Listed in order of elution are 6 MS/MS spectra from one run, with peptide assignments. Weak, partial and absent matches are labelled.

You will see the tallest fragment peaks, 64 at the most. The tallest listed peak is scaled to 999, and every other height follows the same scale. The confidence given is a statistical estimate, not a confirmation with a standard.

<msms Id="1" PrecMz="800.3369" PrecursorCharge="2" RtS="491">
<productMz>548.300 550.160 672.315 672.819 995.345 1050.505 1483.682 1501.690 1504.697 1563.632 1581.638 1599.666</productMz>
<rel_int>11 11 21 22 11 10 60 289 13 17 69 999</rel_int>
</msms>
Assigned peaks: b9 = 995.345 | p = 1599.666
Possible identities:
* GS[Phospho]PRDSDAESDAGKK (45%)
* GSPRDS[Phospho]DAESDAGKK (15%)
Positional isomers that this scan does not fully resolve.

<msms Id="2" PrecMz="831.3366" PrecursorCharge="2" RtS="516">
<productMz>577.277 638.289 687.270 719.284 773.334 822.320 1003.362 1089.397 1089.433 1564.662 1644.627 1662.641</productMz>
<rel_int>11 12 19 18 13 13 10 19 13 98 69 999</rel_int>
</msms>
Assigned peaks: y9 = 1089.397 | p-18^2+ = 822.320
Possible identities:
* TATNNASSSC[Carbamidomethyl]QST[Phospho]PR (20%)
* TATNNASSSC[Carbamidomethyl]QS[Phospho]TPR (10%)
* TATNNASSS[Phospho]C[Carbamidomethyl]QSTPR (10%)
* TATNNAS[Phospho]SSC[Carbamidomethyl]QSTPR (10%)
Positional isomers that this scan does not fully resolve.

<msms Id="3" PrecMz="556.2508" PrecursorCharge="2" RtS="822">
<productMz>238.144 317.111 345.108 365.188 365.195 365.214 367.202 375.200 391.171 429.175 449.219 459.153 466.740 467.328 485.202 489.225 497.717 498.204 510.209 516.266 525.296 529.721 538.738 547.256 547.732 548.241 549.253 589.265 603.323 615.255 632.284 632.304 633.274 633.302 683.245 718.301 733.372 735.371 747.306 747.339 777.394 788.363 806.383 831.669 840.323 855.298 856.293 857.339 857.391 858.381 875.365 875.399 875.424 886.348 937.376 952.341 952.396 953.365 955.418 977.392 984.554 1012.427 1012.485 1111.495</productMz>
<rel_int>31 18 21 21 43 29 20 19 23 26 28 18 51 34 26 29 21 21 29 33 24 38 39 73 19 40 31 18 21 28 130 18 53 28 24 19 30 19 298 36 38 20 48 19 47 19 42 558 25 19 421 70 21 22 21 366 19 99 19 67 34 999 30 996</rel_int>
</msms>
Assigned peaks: y4 = 632.284 | y5 = 747.306 | y6 = 875.365 | y7 = 1012.427 | b3 = 365.195 | b7 = 937.376 | y4-17 = 615.255 | y6-18 = 857.339 | y6-18^2+ = 429.175 | y7-18^2+ = 497.717 | y7-17^2+ = 498.204 | p-18^2+ = 547.256 | p-17^2+ = 547.732 | p = 1111.495
Possible identities:
* VHQDTY[Phospho]IR (95%)
Molecular formula: C45H71N14O17P; Share of listed intensity explained: 66%

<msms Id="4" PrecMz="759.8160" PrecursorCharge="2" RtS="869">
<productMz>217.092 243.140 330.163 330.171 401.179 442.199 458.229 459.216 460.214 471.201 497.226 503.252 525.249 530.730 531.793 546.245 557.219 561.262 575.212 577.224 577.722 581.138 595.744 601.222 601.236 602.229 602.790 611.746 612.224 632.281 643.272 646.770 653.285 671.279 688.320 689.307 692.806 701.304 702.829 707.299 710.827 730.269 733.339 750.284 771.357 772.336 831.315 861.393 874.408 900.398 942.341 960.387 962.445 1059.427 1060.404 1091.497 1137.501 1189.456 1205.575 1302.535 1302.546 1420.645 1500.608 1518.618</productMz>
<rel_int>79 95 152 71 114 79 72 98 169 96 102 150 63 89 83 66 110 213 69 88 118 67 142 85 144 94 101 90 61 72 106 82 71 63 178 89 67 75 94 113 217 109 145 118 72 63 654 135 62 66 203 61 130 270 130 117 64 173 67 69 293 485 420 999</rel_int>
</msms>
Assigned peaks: y5 = 601.222 | y6 = 730.269 | y7 = 831.315 | y9 = 1060.404 | y10 = 1189.456 | y11 = 1302.546 | b3 = 330.163 | b4 = 459.216 | b6 = 688.320 | y5-98 = 503.252 | y6-98 = 632.281 | y7-98 = 733.339 | y8-98 = 861.393 | y8-17 = 942.341 | y9-98 = 962.445 | y10-98 = 1091.497 | y10-98^2+ = 546.245 | y11-98^2+ = 602.790 | y11-17^2+ = 643.272 | y12-18^2+ = 707.299 | b6-17 = 671.279 | b7-18 = 771.357 | b7-17 = 772.336 | b8-18 = 900.398 | p-98^2+ = 710.827 | p = 1518.618
Possible identities:
* SEIETQTEGS[Phospho]TEK (60%)
* SEIETQTEGST[Phospho]EK (35%)
Positional isomers that this scan does not fully resolve.

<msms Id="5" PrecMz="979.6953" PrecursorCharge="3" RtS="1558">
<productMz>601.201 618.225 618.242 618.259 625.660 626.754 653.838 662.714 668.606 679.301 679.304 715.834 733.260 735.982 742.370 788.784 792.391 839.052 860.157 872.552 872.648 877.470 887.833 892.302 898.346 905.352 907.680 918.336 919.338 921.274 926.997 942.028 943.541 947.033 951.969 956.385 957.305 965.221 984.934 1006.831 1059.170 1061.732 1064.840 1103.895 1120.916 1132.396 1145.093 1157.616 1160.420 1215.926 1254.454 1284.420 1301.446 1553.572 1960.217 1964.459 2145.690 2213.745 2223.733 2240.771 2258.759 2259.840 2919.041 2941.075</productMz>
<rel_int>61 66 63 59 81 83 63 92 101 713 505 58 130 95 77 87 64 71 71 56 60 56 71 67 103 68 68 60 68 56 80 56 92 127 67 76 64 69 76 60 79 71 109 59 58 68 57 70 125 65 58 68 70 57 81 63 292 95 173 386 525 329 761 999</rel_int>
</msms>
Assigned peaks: y5 = 679.304 | y6 = 792.391 | y18^2+ = 1160.420 | b6 = 618.242 | b7 = 733.260 | b9 = 918.336 | b18 = 2145.690 | b19 = 2258.759 | y7-17 = 956.385 | b6-17 = 601.201 | b18-17^2+ = 1064.840 | b19-18 = 2240.771 | p-98^3+ = 947.033 | b9 13C = 919.338
Possible identities:
* DTSENADGQSDENKDDY[Phospho]T[Phospho]IPDEYR (45%)
* DTSENADGQS[Phospho]DENKDDY[Phospho]TIPDEYR (10%)
Positional isomers that this scan does not fully resolve.

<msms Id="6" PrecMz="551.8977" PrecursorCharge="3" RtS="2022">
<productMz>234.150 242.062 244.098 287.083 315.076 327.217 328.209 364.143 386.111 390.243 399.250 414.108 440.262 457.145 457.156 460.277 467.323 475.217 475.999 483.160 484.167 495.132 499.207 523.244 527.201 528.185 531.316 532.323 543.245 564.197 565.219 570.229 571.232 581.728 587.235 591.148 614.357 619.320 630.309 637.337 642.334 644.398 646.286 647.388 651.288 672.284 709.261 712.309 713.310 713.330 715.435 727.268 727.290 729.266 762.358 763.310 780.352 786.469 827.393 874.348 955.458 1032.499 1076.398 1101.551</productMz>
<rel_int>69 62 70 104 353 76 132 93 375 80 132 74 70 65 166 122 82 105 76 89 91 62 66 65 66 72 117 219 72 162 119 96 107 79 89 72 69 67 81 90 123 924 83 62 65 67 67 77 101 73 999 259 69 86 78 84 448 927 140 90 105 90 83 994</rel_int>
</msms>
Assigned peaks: y4 = 564.197 | y5 = 727.268 | y5^2+ = 364.143 | y6 = 874.348 | b7 = 780.352 | y5-18 = 709.261 | y9-18^2+ = 571.232
Possible identities:
* EIHDGLDFYY[Phospho]SSK (80%)
* EIHDGLDFY[Phospho]YSSK (5%)
Positional isomers that this scan does not fully resolve.

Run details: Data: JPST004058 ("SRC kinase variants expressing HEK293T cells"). Species of origin: Homo sapiens. Recorded for this sample: strain: HEK293T; material: cell lysate; extract: TiO2 phosphopeptide enrichment. Enzyme used for proteolysis: trypsin.